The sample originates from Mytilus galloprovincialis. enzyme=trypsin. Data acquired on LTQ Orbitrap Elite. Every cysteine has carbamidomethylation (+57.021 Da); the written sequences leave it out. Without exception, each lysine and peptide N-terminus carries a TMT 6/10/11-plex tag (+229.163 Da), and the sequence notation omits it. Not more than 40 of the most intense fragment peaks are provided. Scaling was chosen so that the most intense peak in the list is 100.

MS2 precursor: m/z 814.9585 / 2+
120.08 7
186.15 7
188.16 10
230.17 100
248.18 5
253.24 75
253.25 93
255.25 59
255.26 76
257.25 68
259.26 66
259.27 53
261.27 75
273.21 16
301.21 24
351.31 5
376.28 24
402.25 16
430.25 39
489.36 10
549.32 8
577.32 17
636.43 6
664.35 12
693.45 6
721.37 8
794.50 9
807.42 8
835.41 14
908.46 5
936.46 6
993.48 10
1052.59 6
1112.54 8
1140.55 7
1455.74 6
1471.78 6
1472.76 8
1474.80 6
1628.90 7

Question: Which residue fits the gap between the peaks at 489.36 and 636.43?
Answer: The gap comes to 147.07. The residue that fits is phenylalanine (F), residue mass 147.07.

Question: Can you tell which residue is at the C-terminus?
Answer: It is lysine (K).

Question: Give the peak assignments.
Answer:
376.28: y1
489.36: y2
636.43: y3
693.45: y4
794.50: y5
1052.59: y8
301.21: b1
430.25: b2
577.32: b3
664.35: b4
721.37: b5
835.41: b6
936.46: b7
993.48: b8
1140.55: b9
273.21: a1
402.25: a2
549.32: a3
807.42: a6
908.46: a7
1628.90: prec
120.08: imm. F
230.17: whole tag

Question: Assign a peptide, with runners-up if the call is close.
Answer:
1) AEFSGNTGFLK 99%

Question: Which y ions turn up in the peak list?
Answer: y1, y2, y3, y4, y5 and y8.

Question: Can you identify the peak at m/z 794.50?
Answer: That peak, m/z 794.50, is y5: the last 5 residues (TGFLK), charge 1+.

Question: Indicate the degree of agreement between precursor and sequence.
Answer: m/z (calc) = 814.9561; error = +3.0 ppm.